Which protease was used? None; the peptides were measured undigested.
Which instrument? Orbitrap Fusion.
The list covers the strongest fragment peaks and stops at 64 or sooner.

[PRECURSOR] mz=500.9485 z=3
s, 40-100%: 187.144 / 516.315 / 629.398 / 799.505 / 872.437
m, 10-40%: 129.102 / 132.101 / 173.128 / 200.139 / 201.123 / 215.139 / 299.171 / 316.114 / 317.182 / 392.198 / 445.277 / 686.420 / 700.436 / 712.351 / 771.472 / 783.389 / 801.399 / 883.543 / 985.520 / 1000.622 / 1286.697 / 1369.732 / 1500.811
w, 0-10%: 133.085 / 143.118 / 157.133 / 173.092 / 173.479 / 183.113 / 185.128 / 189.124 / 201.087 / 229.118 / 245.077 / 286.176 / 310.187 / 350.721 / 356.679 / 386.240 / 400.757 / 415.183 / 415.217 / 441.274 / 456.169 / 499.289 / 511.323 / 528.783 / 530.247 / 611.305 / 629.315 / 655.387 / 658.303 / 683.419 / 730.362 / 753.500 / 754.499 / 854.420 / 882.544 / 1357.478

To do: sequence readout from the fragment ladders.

A neutral mass of 1499.824 Da follows from the precursor at m/z 500.9485 with charge 3+.

y ladder as read from the C-terminus, with water plus a proton (19.018) as the base:
y1 132.101: +113.083 = L/I
y2 189.124: +57.023 = G
y3 317.182: +128.058 = Q
y4 445.277: +128.095 = K
y5 516.315: +71.038 = A
y6 629.398: +113.083 = L/I
y7 700.436: +71.038 = A
y8 771.472: +71.036 = A
y? 1286.697: +515.225 = unidentified residues
Beyond the last y ion, up to the whole peptide (MH+): 214.13 = a gap (could be L/I + T, in either order)

Take a proton (1.007) as the start and read the b series from the N-terminus:
b2 215.139: +214.132 = a gap (could be L/I + T, in either order)
b3 286.176: +71.037 = A
b4 415.217: +129.041 = E
b5 530.247: +115.030 = D
b6 629.315: +99.068 = V
b7 730.362: +101.047 = T
b8 801.399: +71.037 = A
b9 872.437: +71.038 = A
b10 985.520: +113.083 = L/I
b? 1369.732: +384.212 = unidentified residues
From the final b ion to the whole peptide (MH+ minus water): 113.09 = L/I

Sequence with mass gaps: [gap 214.132]AEDVTAALAKQGL. L is written for L/I.

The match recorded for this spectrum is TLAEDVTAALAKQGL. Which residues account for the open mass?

- TL: calculated 214.132, observed 214.132
Whole peptide: calculated 1499.820 Da, measured 1499.824.

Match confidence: very high
Fragment annotation: y5 at 516.315, y6 at 629.398, b9 at 872.437, a2 at 187.144, y7 at 700.436, internal VT-28 at 173.128, y4 at 445.277, b8 at 801.399, b10 at 985.520, b2 at 215.139, y13 at 1286.697, b8-18 at 783.389, internal VT at 201.123, y8 at 771.472, b14 at 1369.732, internal AED at 316.114, b7-18 at 712.351, internal AK at 200.139, y3-18 at 299.171, y3 at 317.182, y1 at 132.101, b5 at 530.247, internal LA-28 at 157.133, internal LA at 185.128, b7 at 730.362, b3 at 286.176, b6 at 629.315, internal AE at 201.087, y7(2+) at 350.721, b6-18 at 611.305, internal TA at 173.092, y5-17 at 499.289, b9-18 at 854.420, y8(2+) at 386.240, internal AEDV at 415.183, internal VT-18 at 183.113, internal ED at 245.077, b4 at 415.217, y2 at 189.124